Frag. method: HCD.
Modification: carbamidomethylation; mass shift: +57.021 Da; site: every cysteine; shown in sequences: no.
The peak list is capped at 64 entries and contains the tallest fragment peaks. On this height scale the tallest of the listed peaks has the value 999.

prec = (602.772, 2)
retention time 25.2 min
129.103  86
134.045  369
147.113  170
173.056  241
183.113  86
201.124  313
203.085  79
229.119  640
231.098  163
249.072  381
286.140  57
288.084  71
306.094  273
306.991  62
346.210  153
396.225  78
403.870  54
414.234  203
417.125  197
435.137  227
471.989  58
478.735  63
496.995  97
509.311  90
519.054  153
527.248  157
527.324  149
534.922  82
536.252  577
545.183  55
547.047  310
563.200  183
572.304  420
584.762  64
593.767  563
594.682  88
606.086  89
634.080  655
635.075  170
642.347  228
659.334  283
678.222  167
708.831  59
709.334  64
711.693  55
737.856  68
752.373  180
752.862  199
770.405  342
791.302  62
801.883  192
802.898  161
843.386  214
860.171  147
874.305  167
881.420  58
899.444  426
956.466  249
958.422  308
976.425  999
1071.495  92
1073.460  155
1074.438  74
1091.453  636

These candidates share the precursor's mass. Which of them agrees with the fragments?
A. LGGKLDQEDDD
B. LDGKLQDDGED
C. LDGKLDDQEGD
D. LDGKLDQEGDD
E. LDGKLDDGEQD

Choice D, LDGKLDQEGDD. In terms of matched b and y ions, the counts are 7 for A, 13 for B, 13 for C, 20 for D and 13 for E.

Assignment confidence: 99%
Marked peaks: 976.425 -> y9 | 229.119 -> b2 | 1091.453 -> y10 | 536.252 -> b10++ | 593.767 -> p-H2O++ | 899.444 -> b8 | 249.072 -> y2 | 134.045 -> y1 | 770.405 -> b7 | 201.124 -> a2 | 958.422 -> y9-H2O | 306.094 -> y3 | 956.466 -> b9 | 173.056 -> internal DG | 642.347 -> b6 | 435.137 -> y4 | 414.234 -> b4 | 417.125 -> y4-H2O | 563.200 -> y5 | 678.222 -> y6 | 527.248 -> b10-H2O++ | 527.324 -> b5 | 1071.495 -> b10 | 509.311 -> b5-H2O | 396.225 -> b4-H2O | 288.084 -> y3-H2O | 478.735 -> b9++ | 791.302 -> y7 | 286.140 -> b3 | 545.183 -> y5-H2O